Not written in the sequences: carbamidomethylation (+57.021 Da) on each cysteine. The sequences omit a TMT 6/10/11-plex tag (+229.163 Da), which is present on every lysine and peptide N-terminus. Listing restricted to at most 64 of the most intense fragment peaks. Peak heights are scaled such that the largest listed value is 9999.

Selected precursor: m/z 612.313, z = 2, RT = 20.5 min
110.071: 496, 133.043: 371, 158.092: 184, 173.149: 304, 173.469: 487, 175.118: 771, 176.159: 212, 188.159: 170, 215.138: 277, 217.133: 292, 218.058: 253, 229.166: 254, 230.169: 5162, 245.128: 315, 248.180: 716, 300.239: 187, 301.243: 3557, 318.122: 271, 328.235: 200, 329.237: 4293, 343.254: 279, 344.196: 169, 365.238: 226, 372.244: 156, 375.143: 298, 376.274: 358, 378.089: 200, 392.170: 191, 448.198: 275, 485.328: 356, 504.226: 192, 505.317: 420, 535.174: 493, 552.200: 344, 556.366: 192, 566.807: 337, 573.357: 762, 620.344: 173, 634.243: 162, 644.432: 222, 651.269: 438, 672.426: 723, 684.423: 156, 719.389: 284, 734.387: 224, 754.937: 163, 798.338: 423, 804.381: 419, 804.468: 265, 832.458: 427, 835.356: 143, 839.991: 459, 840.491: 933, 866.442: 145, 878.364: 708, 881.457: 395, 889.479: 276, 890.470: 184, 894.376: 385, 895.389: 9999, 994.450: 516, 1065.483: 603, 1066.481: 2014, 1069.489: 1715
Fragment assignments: y(7) at 895.389, whole tag at 230.169, b(1) at 329.237, a(1) at 301.243, y(1) at 175.118, b(3) at 573.357, b(4) at 672.426, y(7)-NH3 at 878.364, y(4)-NH3 at 535.174, y(5) at 651.269, b(5) at 832.458, y(6) at 798.338, imm C(cam) at 133.043, y(4) at 552.200, int PF at 245.128, y(3)-NH3 at 375.143, int PF-CO at 217.133, b(6) at 889.479, y(7)(2+) at 448.198, y(2)-NH3 at 318.122, int CG at 218.058, a(4) at 644.432, int CGC at 378.089, int PFVC at 504.226, y(3) at 392.170, y(1)-NH3 at 158.092, int PFV at 344.196, y(5)-NH3 at 634.243
What it could be:
1. VPFVCGCR (99%)
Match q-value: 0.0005
Source protein: pyridoxal 5'-phosphate synthase (glutamine hydrolyzing) (CTHT_0037170, G0S7V9)
Protein's organism: Chaetomium thermophilum

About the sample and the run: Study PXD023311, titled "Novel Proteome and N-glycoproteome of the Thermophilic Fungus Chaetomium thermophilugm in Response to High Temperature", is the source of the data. Source organism: Thermochaetoides thermophila. Recorded for this sample: strain: CGMCC 3.17990; material: mycelium; medium: CCM medium; time: 3 days growth; temperature: 30, 50 and 55 °C mixed in one TMT set; fraction: 16. The digesting enzyme was trypsin. Instrument: Q Exactive Plus (fragmentation by HCD).